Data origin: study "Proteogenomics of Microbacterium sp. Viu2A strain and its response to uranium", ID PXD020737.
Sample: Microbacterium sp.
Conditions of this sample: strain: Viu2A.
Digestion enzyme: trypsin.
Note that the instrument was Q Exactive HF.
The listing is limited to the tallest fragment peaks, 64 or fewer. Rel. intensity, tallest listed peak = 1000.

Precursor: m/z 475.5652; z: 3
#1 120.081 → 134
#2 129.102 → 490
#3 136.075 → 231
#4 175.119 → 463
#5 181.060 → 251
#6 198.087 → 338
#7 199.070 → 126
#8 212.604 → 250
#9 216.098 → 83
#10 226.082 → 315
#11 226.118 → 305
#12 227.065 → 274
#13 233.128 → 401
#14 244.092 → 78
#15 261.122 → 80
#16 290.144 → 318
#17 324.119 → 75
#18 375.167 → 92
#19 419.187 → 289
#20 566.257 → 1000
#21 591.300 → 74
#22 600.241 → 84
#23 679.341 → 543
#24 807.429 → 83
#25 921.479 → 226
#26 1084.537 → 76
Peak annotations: y1 +R 175.119; y2 +D 290.144; y3 +E 419.187; y4 +F 566.257; y5 +L 679.341; y6 +K 807.429; y7 +N 921.479; y8 +Y 1084.537; y9++ +P 591.300; b2 +QD 244.092; b2-H2O 226.082; b2-NH3 227.065; b3-NH3 324.119; b5-H2O 600.241; a2 216.098; PY-CO internal 233.128; PY internal 261.122; PYN internal 375.167; imm F 120.081; imm Y 136.075
Best match: QDPYNKLFEDR
Conf.: near certain, 99%
Modifications: none; Chemical formula: C63H93N17O21; Monoisotopic mass: 1423.6732 Da; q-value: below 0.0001; Residues the ladder does not order: Q1-D2